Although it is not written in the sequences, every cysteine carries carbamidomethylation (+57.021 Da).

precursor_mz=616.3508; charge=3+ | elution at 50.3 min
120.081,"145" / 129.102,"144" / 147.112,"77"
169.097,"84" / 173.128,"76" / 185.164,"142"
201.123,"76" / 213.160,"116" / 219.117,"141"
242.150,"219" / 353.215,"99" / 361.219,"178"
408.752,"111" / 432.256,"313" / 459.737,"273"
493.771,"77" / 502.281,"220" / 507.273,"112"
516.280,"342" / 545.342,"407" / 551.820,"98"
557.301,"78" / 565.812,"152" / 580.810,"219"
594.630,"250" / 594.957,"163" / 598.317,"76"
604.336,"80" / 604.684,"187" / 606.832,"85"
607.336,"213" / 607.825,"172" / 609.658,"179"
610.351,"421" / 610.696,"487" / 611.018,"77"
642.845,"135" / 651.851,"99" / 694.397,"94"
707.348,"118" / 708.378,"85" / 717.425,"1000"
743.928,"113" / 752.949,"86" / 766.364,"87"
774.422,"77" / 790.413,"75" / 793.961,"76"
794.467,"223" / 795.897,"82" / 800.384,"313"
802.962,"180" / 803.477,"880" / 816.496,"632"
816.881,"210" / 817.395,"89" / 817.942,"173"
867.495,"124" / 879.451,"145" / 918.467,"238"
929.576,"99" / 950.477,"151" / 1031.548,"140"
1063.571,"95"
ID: QKISFADQIVTALAVSR
ID confidence: 0.99
Modified residues: none | Elemental formula: C82H139N23O25 | Precursor error: -0.4 ppm | Observed mass: 1846.031 Da | Order not shown by the fragments: Q1-F5, A6-D7, T11-A12, V15-R17
Assignments: 717.425 -> y7; 816.496 -> y8; 610.351 -> p-H2O(3+); 545.342 -> y5; 516.280 -> b9(2+); 432.256 -> y4; 459.737 -> b8(2+); 918.467 -> b8; 242.150 -> QI internal; 607.336 -> b11-H2O(2+); 361.219 -> y3; 607.825 -> b11-NH3(2+); 565.812 -> b10(2+); 120.081 -> b2-H2O(2+); 185.164 -> IV-CO internal; 1031.548 -> b9; 642.845 -> b12-H2O(2+); 213.160 -> IV internal; 743.928 -> b14(2+); 507.273 -> b9-H2O(2+); 408.752 -> y8(2+); 929.576 -> y9; 651.851 -> b12(2+); 353.215 -> b3-NH3; 604.336 -> b5; 557.301 -> b10-NH3(2+); 201.123 -> IS internal; 173.128 -> IS-CO internal; 790.413 -> b7

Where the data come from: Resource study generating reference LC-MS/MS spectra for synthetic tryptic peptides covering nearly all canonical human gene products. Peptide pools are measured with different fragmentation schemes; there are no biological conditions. Conditions of this sample: run type: standard. Peptides were fragmented with HCD. Material: synthetic peptides.